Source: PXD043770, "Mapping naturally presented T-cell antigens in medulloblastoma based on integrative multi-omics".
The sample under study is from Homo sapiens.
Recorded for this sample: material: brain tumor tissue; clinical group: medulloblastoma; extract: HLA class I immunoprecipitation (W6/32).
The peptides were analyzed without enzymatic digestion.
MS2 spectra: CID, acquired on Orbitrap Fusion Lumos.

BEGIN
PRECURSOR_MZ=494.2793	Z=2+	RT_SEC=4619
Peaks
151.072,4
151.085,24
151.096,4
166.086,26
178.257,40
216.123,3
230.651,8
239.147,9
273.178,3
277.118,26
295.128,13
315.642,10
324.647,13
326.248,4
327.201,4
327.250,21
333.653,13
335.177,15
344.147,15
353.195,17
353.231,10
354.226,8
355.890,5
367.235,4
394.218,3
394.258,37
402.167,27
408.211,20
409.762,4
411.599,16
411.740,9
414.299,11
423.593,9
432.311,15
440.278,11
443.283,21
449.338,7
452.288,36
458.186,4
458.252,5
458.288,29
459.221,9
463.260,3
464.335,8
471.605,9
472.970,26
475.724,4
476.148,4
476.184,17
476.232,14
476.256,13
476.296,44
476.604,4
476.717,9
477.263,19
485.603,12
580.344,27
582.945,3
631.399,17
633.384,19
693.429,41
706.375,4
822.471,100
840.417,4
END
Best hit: LPAQGLIEF (prob. 0.99)
PTMs: none
Elemental formula: C47H74N10O13
Precursor error: +0.4 ppm
Matched intensity: 26%
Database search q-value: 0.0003
Observed mass: 986.544 Da
Stretches of unproven order: L1-A3, Q4-L6
Interpreted peaks: y1 166.086, y2-H2O 277.118, y2 295.128, y3 408.211, b6 580.344, b7 693.429, y6 706.375, b8 822.471